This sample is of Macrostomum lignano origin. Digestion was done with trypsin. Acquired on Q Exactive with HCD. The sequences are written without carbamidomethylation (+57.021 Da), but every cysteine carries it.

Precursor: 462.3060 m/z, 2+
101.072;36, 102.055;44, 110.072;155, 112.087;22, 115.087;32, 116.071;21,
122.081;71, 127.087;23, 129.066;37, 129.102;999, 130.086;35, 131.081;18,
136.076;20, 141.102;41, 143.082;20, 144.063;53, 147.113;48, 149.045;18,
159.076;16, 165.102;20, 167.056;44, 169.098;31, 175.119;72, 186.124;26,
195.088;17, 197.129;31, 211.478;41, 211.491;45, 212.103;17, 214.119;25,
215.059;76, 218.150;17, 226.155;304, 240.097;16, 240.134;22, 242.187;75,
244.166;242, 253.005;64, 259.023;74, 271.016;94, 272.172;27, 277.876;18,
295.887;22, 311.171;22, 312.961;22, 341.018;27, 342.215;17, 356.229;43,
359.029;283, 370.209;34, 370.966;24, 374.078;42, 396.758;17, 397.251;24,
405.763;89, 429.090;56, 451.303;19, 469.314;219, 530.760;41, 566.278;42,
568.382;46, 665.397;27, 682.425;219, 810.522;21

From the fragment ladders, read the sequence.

The precursor appears at m/z 462.3060 with charge 2+; its neutral mass is 922.597 Da.

Reading from the C-terminal end, the y series starts at water plus a proton (19.018):
y1 147.113: +128.095 = K
y2 244.166: +97.053 = P
y4 469.314: +225.148 = a mass that would fit K + P
y5 568.382: +99.068 = V
y6 682.425: +114.043 = N
y7 810.522: +128.097 = K
Gap between the last y ion and the whole peptide (MH+): 113.08 = L/I

For the b series, read from the N-terminus and start from a proton (1.007):
b2 242.187: +241.180 = a mass that would fit K + L/I
b3 356.229: +114.042 = N

Putting the steps together: LKNV[gap 225.148]PK. This is not a full sequence. Leu and Ile weigh the same, so both are written L.

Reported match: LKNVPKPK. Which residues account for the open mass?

225.148: PK, 225.148 by calculation
Peptide mass: 922.596 Da (calculated).

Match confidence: secure, 99%
Ion assignments:
m/z 129.10: y1-H2O
m/z 130.09: y1-NH3
m/z 147.11: y1
m/z 226.16: y2-H2O
m/z 242.19: b2
m/z 244.17: y2
m/z 311.17: internal NVP
m/z 342.22: internal KNV
m/z 356.23: b3
m/z 397.25: y7-NH3^2
m/z 405.76: y7^2
m/z 451.30: y4-H2O
m/z 469.31: y4
m/z 568.38: y5
m/z 665.40: y6-NH3
m/z 682.43: y6
m/z 810.52: y7